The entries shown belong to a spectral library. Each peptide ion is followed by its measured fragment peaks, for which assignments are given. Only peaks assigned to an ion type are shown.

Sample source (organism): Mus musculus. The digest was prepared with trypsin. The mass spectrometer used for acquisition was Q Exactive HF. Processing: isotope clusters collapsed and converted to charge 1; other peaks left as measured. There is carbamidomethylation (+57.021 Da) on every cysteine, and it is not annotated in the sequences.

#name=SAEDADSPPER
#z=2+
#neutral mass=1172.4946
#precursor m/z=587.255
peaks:
84.044 / 46 "Imm-E-H2O", 102.055 / 67 "Imm-E", 112.086 / 54 "Imm-R-NH3", 131.081 / 160 "a2+", 158.092 / 107 "y1-NH3+"
159.076 / 124 "b2+", 175.118 / 999 "y1+", 287.134 / 266 "y2-NH3+", 304.161 / 64 "y2+", 401.215 / 38 "y3+"
498.268 / 112 "y4+", 585.297 / 173 "y5+", 700.322 / 82 "y6+", 886.391 / 49 "y8+"
How sure: very high, 99%

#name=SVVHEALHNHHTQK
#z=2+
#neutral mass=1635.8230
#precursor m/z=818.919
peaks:
129.101 / 356 "y1-H2O+", 130.085 / 169 "y1-NH3+", 147.112 / 330 "y1+", 159.112 / 442 "a2+", 187.107 / 382 "b2+"
258.145 / 774 "y2-NH3+", 338.147 / 147 "internal HEA", 366.176 / 174 "internal VHE", 376.220 / 324 "y3+", 395.239 / 227 "a4+"
423.236 / 386 "b4+", 513.279 / 468 "y4+", 552.278 / 332 "b5+", 554.264 / 999 "b10-NH3++", 605.300 / 112 "b6-H2O+"
623.318 / 332 "b6+", 632.319 / 113 "y5-H2O+", 650.347 / 184 "y5+", 676.338 / 218 "y11++", 736.404 / 281 "b7+"
901.437 / 333 "y7+", 987.497 / 206 "b9+", 1085.564 / 274 "y9+"
How sure: very high, 99%

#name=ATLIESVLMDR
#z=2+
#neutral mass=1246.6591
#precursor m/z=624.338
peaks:
88.039 / 82 "Imm-D", 104.052 / 469 "Imm-M", 145.097 / 147 "a2+", 155.081 / 111 "b2-H2O+", 173.092 / 164 "b2+"
175.119 / 506 "y1+", 268.165 / 999 "b3-H2O+", 316.150 / 95 "internal ESV", 421.184 / 94 "y3+", 534.269 / 240 "y4+"
633.341 / 110 "y5+", 720.369 / 631 "y6+", 831.393 / 122 "y7-H2O+", 849.408 / 907 "y7+", 962.498 / 377 "y8+"
How sure: very high, 99%